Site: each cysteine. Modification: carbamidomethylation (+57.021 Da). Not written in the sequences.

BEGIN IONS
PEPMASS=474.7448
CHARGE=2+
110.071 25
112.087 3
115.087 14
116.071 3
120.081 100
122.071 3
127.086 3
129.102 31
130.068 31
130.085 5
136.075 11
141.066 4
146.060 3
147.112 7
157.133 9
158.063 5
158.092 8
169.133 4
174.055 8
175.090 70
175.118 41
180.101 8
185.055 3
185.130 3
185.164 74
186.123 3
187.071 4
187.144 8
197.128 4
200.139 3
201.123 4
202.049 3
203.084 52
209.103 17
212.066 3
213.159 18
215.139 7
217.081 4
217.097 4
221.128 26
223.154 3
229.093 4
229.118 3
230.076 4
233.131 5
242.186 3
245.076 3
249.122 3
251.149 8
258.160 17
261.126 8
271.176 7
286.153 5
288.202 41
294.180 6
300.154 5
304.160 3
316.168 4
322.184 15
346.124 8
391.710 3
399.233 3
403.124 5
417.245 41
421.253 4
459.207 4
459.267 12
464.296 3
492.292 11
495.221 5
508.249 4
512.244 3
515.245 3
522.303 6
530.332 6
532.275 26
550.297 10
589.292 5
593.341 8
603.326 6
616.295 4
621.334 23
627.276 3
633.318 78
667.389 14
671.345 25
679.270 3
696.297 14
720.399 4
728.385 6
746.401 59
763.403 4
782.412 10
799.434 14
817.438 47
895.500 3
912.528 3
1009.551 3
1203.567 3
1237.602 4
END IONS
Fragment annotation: {"y5": 633.318, "a2": 175.090, "y6": 746.401, "b2": 203.084, "y7": 817.438, "y3": 417.245, "y1": 175.118, "y2": 288.202, "y4": 532.275, "y7-H2O": 799.434, "y1-NH3": 158.092, "internal TDE": 346.124, "y2-NH3": 271.176, "y6-H2O": 728.385, "internal ITDE": 459.207, "b3": 316.168, "y5-NH3": 616.295, "y3-H2O": 399.233, "y4-NH3": 515.245, "Imm-R-NH3": 112.087}
Match: MAITDELR
Match confidence: 0.99
Elemental formula: C39H69N11O14S
Calculated monoisotopic mass: 947.4746 Da
Mass error: +0.5 ppm
Intensity explained: 41%
Bonds covered: 7 of 7
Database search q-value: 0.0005
Measured neutral mass: 947.475 Da
Order taken from the database: none

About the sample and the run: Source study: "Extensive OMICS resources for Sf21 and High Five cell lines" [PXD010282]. The study's record names Spodoptera frugiperda and Trichoplusia ni. Digest: trypsin. These are deconvoluted peaks, so an ion of higher charge, the precursor included, can appear at its 1+ m/z.